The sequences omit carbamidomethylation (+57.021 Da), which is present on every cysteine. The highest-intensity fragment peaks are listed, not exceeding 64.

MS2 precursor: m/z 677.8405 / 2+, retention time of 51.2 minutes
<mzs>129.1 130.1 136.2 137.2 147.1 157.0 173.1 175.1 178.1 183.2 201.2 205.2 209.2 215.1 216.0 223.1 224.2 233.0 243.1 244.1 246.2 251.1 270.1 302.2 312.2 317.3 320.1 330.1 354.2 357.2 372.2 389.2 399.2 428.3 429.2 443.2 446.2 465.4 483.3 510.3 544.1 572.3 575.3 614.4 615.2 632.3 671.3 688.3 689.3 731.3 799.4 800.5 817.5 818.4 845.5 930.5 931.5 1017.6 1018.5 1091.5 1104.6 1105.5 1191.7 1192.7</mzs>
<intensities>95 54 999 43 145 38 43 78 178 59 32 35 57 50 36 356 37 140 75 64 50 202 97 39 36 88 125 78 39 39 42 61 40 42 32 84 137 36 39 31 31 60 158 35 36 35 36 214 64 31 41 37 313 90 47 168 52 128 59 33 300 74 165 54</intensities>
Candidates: {"YSSSLELEEAVK": "99%"}
Molecular formula: C59H95N13O23; Monoisotopic mass: 1353.6664 Da; Explained intensity: 54%; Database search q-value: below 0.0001; Protein's organism: Mycolicibacterium smegmatis; Order not shown by the fragments: none
Identified fragments:
ion	m/z
y1+	147.1
y2+	246.2
y3+	317.3
y4+	446.2
y5+	575.3
y6+	688.3
y7+	817.5
y8+	930.5
y9+	1017.6
y10+	1104.6
y11+	1191.7
b2+	251.1
y1-H2O+	129.1
y4-H2O+	428.3
y6-NH3+	671.3
y7-H2O+	799.4
b2-H2O+	233.0
b3-H2O+	320.1
b10-H2O+	1091.5
a2+	223.1
a5+	510.3
y6+ 13C	689.3
y7+ 13C	818.4
y8+ 13C	931.5
y9+ 13C	1018.5
y10+ 13C	1105.5
y11+ 13C	1192.7

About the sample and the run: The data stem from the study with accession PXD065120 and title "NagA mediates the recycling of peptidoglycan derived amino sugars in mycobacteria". Biological source: Mycolicibacterium smegmatis. Cleaved with trypsin. Spectra were acquired on Orbitrap Fusion. Fragment m/z values are accurate only to about 0.5.